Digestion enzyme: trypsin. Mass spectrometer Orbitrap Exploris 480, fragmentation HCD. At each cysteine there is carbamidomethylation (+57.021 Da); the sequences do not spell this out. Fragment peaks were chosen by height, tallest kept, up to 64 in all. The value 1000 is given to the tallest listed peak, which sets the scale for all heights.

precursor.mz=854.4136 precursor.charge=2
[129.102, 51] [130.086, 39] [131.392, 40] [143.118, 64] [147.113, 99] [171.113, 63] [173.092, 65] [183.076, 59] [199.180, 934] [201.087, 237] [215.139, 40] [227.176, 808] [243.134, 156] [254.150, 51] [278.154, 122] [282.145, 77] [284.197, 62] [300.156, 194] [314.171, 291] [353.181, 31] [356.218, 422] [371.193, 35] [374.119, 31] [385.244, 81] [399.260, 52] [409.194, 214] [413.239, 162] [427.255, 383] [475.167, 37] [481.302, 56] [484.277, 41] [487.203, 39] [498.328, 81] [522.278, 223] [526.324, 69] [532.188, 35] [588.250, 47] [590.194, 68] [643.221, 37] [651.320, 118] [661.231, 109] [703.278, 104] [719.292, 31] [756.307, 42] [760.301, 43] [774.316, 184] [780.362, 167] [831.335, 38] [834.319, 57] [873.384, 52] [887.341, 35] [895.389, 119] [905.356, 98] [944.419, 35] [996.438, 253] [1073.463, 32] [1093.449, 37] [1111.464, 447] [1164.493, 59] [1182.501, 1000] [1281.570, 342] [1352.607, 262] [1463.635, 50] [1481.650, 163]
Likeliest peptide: LLEAVADTDEELMMK
Estimated probability: 99%
Mods: none
Formula: C72H122N16O27S2
Calculated mass: 1706.8107 Da
Precursor mass error: +1.2 ppm
Backbone bonds with an ion: 13 of 14
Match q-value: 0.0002
Neutral mass: 1706.813 Da
Residues whose order the peaks leave open: none
Peak assignments: 147.113 y1, 278.154 y2, 409.194 y3, 522.278 y4, 651.320 y5, 780.362 y6, 895.389 y7, 996.438 y8, 1111.464 y9, 1182.501 y10, 1281.570 y11, 1352.607 y12, 1481.650 y13, 227.176 b2, 356.218 b3, 427.255 b4, 526.324 b5, 129.102 y1-H2O, 130.086 y1-NH3, 1093.449 y9-H2O, 1164.493 y10-H2O, 1463.635 y13-H2O, 199.180 a2, 399.260 a4, 498.328 a5, 143.118 internal-AV-CO, 171.113 internal-AV, 173.092 internal-EA-CO, 183.076 internal-EA-H2O, 201.087 internal-EA, 215.139 internal-LE-CO, 243.134 internal-LE, 282.145 internal-EAV-H2O, 300.156 internal-EAV, 314.171 internal-LEA, 371.193 internal-EAVA, 374.119 internal-DEE, 413.239 internal-LEAV, 475.167 internal-TDEE, 487.203 internal-DEEL